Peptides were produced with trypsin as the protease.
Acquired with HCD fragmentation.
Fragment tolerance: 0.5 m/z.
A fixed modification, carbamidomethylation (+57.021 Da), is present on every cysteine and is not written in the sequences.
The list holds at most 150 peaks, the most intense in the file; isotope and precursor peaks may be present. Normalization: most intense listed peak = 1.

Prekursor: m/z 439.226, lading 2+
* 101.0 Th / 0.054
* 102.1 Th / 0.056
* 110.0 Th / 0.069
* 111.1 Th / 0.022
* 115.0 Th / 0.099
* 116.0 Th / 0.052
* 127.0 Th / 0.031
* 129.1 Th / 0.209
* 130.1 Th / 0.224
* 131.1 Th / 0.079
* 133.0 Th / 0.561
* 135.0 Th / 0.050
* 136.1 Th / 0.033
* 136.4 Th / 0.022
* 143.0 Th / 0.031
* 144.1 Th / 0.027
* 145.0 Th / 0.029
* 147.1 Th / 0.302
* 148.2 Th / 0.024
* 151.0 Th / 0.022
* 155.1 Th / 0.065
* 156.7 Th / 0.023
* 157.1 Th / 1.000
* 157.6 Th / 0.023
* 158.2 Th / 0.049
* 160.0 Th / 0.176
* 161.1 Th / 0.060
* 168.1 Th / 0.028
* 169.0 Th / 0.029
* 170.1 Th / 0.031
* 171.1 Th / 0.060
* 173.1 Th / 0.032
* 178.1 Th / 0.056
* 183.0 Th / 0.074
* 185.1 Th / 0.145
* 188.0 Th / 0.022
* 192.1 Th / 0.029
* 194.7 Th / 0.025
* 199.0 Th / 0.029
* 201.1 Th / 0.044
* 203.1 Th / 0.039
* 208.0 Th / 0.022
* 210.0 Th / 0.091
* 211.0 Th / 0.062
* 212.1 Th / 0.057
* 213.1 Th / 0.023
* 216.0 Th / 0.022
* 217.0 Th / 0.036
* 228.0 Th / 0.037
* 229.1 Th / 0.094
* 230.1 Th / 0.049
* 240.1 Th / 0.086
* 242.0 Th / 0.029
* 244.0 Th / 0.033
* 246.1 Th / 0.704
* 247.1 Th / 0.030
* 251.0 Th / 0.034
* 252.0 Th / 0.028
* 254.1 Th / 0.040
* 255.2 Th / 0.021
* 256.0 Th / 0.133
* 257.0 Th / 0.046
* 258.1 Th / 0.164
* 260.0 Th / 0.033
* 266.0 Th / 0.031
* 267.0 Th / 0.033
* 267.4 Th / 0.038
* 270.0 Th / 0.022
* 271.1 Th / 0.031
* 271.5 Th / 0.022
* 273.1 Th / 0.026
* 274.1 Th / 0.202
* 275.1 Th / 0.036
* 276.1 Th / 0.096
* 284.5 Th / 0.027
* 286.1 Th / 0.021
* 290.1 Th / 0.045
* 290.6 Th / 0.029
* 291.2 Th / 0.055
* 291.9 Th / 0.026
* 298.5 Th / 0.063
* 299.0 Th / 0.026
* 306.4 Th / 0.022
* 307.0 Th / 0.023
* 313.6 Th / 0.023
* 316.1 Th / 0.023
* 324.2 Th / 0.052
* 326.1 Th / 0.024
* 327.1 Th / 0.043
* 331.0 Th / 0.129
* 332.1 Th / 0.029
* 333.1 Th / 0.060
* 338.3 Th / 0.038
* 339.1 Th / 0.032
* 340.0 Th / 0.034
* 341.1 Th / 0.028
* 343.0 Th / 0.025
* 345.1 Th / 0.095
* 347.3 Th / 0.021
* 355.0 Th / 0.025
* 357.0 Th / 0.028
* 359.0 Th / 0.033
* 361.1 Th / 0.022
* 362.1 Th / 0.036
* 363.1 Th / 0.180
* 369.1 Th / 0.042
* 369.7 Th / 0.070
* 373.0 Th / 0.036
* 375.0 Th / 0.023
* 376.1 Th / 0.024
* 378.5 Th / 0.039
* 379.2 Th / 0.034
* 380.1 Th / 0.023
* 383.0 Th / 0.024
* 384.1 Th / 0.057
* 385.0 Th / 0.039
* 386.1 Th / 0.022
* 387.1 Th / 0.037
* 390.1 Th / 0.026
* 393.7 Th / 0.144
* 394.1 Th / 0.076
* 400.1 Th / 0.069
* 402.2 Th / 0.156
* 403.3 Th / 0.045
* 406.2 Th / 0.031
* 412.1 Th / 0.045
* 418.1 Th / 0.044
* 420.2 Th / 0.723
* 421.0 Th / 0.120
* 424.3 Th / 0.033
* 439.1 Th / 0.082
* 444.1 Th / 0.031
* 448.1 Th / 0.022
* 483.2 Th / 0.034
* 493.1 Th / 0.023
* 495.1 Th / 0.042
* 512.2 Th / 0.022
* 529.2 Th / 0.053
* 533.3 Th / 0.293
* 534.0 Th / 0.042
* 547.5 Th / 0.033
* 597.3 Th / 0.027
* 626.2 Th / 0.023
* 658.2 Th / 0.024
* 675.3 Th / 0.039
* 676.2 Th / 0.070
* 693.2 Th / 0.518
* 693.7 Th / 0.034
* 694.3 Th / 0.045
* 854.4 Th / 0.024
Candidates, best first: {"ALCIGSEK": "firm"}
Molecular formula: C36H64N10O13S
Matched intensity: 39%
Cleavages seen: 6 of 7
Neutral mass: 876.437 Da
Termini: one end was not made by the enzyme
Order not shown by the fragments: A1-L2
Peak identities: 129.1 is y1-H2O, 130.1 is y1-NH3, 147.1 is y1, 157.1 is a2, 185.1 is b2, 258.1 is y2-H2O or y5-H2O++, 276.1 is y2, 327.1 is b3-H2O, 345.1 is b3, 363.1 is y3, 402.2 is y4-H2O, 403.3 is y4-H2O M+1, 420.2 is y4, 421.0 is y4 M+1, 533.3 is y5, 675.3 is y6-H2O, 693.2 is y6